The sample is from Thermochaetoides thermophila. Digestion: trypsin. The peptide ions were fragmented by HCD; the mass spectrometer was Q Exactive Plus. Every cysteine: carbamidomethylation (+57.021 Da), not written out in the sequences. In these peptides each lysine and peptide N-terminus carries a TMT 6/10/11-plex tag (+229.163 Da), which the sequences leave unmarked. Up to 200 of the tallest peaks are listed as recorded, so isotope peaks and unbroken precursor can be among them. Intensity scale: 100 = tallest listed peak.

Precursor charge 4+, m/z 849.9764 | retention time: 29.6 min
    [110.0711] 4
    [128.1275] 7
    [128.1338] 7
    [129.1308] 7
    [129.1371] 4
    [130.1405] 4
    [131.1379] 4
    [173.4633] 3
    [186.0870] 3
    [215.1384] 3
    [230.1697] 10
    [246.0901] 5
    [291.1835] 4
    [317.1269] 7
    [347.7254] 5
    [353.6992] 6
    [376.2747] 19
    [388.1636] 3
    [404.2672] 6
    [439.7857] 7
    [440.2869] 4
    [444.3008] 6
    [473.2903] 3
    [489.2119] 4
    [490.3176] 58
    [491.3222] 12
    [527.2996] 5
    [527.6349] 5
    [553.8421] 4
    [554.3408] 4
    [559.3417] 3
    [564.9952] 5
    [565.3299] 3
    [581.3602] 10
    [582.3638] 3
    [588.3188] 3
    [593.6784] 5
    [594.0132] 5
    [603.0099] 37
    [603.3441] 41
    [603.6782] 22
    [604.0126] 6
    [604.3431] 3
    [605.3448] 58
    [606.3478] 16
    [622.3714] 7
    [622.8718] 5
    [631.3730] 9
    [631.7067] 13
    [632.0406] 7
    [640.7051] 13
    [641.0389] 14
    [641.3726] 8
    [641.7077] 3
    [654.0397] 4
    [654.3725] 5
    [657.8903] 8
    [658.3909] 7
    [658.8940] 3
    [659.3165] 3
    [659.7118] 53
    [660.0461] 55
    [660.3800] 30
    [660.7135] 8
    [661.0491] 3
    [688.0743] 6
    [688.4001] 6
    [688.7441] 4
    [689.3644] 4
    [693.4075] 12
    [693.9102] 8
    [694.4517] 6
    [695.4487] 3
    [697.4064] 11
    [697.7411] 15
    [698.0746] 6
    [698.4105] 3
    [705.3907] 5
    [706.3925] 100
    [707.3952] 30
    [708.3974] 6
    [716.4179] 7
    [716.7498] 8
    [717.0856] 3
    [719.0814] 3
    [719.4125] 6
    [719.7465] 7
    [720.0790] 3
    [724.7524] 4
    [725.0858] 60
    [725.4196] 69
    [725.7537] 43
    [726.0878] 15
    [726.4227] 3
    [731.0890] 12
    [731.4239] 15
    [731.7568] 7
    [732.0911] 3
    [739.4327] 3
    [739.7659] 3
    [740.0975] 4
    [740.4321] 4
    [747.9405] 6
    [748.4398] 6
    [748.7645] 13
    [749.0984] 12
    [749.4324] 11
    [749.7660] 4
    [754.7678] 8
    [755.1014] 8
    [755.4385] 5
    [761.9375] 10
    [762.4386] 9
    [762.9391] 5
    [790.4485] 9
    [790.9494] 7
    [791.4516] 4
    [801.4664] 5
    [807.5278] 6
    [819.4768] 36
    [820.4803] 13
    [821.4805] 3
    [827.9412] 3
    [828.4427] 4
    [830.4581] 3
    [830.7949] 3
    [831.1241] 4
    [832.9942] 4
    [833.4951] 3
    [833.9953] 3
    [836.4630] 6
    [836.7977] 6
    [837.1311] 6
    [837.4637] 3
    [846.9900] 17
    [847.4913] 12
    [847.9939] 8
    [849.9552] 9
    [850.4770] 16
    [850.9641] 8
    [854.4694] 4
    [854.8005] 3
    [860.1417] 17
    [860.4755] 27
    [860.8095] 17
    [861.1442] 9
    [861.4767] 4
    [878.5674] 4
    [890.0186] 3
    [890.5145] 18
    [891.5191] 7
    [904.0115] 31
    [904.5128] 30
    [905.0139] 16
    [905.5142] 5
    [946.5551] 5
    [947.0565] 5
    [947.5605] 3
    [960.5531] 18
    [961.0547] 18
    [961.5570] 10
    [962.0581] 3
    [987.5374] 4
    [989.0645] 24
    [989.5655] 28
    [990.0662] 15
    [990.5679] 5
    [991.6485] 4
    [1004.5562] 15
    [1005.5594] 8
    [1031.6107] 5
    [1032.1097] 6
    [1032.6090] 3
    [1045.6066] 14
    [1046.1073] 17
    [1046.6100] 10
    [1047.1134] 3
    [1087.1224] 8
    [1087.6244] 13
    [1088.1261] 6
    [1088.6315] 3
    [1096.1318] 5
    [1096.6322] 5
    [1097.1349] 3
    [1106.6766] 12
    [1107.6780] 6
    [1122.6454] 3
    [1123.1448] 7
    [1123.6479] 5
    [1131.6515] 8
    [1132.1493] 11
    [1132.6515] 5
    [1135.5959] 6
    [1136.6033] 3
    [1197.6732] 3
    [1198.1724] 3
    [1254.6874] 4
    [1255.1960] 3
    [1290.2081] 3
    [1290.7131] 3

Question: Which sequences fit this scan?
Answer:
1) TIHILAIDHAAHGLNIGLTAMNALTN[+0.9840]NK (98%)

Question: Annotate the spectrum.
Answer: 110.0711 (Imm-H); 128.1275 (reporter); 128.1338 (reporter); 129.1308 (reporter); 129.1371 (reporter); 130.1405 (reporter); 131.1379 (reporter); 186.0870 (int NA); 215.1384 (int LT); 230.1697 (cleaved tag); 246.0901 (int MN); 291.1835 (b3++); 317.1269 (int AMN); 347.7254 (b4++); 353.6992 (y4++); 376.2747 (y1); 388.1636 (int AMNA); 404.2672 (b5++); 439.7857 (b6++); 440.2869 (b6++ isotope); 444.3008 (b2); 473.2903 (y2-NH3); 490.3176 (y2); 491.3222 (y2 isotope); 527.2996 (b13+++); 527.6349 (b13+++ isotope); 553.8421 (b8++); 554.3408 (b8++ isotope); 564.9952 (b14+++); 565.3299 (b14+++ isotope); 581.3602 (b3); 582.3638 (b3 isotope); 588.3188 (y3-NH3); 603.0099 (b15+++); 603.3441 (b15+++ isotope); 603.6782 (b15+++ 2nd isotope); 604.0126 (b15+++ 3rd isotope); 605.3448 (y3); 606.3478 (y3 isotope); 622.3714 (b9++); 622.8718 (b9++ isotope); 640.7051 (b16+++); 641.0389 (b16+++ isotope); 641.3726 (b16+++ 2nd isotope); 641.7077 (b16+++ 3rd isotope); 657.8903 (b10++); 658.3909 (b10++ isotope); 658.8940 (b10++ 2nd isotope); 659.7118 (b17+++); 660.0461 (b17+++ isotope); 660.3800 (b17+++ 2nd isotope); 660.7135 (b17+++ 3rd isotope); 689.3644 (y4-NH3); 693.4075 (b11++); 693.9102 (b11++ isotope); 697.4064 (b18+++); 697.7411 (b18+++ isotope); 698.0746 (b18+++ 2nd isotope); 698.4105 (b18+++ 3rd isotope); 706.3925 (y4); 707.3952 (y4 isotope); 708.3974 (y4 2nd isotope); 731.0890 (b19+++); 731.4239 (b19+++ isotope); 731.7568 (b19+++ 2nd isotope); 732.0911 (b19+++ 3rd isotope); 754.7678 (b20+++); 755.1014 (b20+++ isotope); 755.4385 (b20+++ 2nd isotope); 761.9375 (b12++); 762.4386 (b12++ isotope); 762.9391 (b12++ 2nd isotope); 790.4485 (b13++); 790.9494 (b13++ isotope); 791.4516 (b13++ 2nd isotope); 801.4664 (y5-H2O); 807.5278 (b5); 819.4768 (y5); 820.4803 (y5 isotope); 821.4805 (y5 2nd isotope); 836.4630 (b22+++); 836.7977 (b22+++ isotope); 837.1311 (b22+++ 2nd isotope); 837.4637 (b22+++ 3rd isotope); 846.9900 (b14++); 847.4913 (b14++ isotope); 847.9939 (b14++ 2nd isotope); 860.1417 (b23+++); 860.4755 (b23+++ isotope); 860.8095 (b23+++ 2nd isotope); 861.1442 (b23+++ 3rd isotope); 878.5674 (b6); 890.5145 (y6); 891.5191 (y6 isotope); 904.0115 (b15++); 904.5128 (b15++ isotope); 905.0139 (b15++ 2nd isotope); 905.5142 (b15++ 3rd isotope); 960.5531 (b16++); 961.0547 (b16++ isotope); 961.5570 (b16++ 2nd isotope); 962.0581 (b16++ 3rd isotope); 987.5374 (y7-NH3); 989.0645 (b17++); 989.5655 (b17++ isotope); 990.0662 (b17++ 2nd isotope); 990.5679 (b17++ 3rd isotope); 991.6485 (b7); 1004.5562 (y7); 1005.5594 (y7 isotope); 1045.6066 (b18++); 1046.1073 (b18++ isotope); 1046.6100 (b18++ 2nd isotope); 1047.1134 (b18++ 3rd isotope); 1087.1224 (b19-H2O++); 1087.6244 (b19-NH3++); 1088.1261 (b19-NH3++ isotope); 1088.6315 (b19-NH3++ 2nd isotope); 1096.1318 (b19++); 1096.6322 (b19++ isotope); 1097.1349 (b19++ 2nd isotope); 1106.6766 (b8); 1107.6780 (b8 isotope); 1122.6454 (b20-H2O++); 1123.1448 (b20-NH3++); 1123.6479 (b20-NH3++ isotope); 1131.6515 (b20++); 1132.1493 (b20++ isotope); 1132.6515 (b20++ 2nd isotope); 1135.5959 (y8); 1136.6033 (y8 isotope)